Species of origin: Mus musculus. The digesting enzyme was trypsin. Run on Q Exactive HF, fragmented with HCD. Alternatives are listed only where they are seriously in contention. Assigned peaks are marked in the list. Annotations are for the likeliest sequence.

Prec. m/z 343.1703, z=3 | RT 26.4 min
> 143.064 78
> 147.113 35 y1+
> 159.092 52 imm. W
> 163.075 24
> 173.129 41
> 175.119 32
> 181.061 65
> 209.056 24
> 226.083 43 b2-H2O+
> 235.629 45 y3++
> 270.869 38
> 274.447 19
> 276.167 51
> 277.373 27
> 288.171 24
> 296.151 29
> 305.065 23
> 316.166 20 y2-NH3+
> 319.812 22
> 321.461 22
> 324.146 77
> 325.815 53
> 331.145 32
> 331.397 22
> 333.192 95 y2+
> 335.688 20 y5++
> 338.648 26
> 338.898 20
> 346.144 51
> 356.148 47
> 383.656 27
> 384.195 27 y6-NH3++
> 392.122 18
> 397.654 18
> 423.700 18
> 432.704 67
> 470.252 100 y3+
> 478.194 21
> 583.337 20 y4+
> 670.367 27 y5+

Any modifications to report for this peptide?
No.

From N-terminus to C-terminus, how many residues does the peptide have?
Its length is 8 residues.

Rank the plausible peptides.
{"ENNSIHWK": 0.99}